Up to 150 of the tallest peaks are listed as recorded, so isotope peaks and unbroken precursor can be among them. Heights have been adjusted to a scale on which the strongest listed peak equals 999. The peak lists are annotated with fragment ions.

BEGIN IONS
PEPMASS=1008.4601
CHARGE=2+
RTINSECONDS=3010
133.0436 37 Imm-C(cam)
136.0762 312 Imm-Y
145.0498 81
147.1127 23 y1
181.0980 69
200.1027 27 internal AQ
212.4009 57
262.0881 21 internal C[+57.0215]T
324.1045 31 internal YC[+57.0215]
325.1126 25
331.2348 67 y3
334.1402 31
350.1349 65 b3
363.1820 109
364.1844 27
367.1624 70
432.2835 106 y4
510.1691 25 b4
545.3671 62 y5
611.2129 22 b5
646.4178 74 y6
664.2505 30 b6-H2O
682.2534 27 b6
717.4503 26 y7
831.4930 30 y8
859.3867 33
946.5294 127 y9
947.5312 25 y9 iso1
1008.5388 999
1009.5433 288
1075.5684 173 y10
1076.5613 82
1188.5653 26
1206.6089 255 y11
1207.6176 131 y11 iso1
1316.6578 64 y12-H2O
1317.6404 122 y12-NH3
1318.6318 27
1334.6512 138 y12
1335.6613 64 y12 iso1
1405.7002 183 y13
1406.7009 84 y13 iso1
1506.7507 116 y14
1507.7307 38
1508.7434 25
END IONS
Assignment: ADYC[+57.0215]TAQMEDNATLTALK (very high)
Modifications: carbamidomethylation on C4
Molecular formula: C83H134N22O32S2
Calculated monoisotopic mass: 2014.8976 Da
Explained intensity: 55%
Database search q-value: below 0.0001
Protein match: Purine nucleoside permease (BruAb1_1536, Q57BX0)
Protein's organism: Brucella abortus
Residues whose order the peaks leave open: A1-Y3, A16-L17

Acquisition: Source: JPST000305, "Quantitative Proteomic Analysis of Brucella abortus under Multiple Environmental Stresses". Source species: Brucella abortus. Recorded for this sample: strain: 104-M; material: cells. Protein digestion was performed with trypsin. Instrument = Q Exactive.